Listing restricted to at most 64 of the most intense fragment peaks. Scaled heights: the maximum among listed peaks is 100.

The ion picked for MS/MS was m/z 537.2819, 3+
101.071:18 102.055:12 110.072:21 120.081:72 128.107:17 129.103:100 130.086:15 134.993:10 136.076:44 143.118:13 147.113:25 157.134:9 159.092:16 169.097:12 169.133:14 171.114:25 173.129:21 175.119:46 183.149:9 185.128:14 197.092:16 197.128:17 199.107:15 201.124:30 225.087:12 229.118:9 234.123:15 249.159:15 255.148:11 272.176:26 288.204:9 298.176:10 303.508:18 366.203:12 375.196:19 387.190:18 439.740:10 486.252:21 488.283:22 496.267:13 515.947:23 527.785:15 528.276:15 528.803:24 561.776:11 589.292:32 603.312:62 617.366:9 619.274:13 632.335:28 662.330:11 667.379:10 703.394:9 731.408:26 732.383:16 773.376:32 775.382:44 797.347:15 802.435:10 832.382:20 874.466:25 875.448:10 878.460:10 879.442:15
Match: M(ox)EKVDIFKDIAER
P(correct): 99%
Other contenders: nothing close
Theoretical neutral mass: 1608.8181 Da | Explained intensity: 28% | Bonds covered: 8 of 12 | Precursor neutral mass: 1608.824 Da
Fragment matches: 102.055: immonium E, 120.081: immonium F, 175.119: y1, 366.203: y6^2, 375.196: y3, 439.740: y7^2, 488.283: y4, 515.947: precursor-CH4SO^3, 561.776: b9^2, 603.312: y5, 619.274: b5, 667.379: y11^2, 731.408: y6, 878.460: y7, 879.442: b7

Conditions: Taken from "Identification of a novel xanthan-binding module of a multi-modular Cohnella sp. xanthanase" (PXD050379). The sample material stems from Cohnella sp. The sample: strain: 56 VKM B-36720; genome: JAZDQE000000000; material: culture supernatant (secretome); extract: in-gel tryptic digest. Peptides were produced with trypsin as the protease. Mass spectrometer: Q Exactive HF. Fragmentation method: HCD.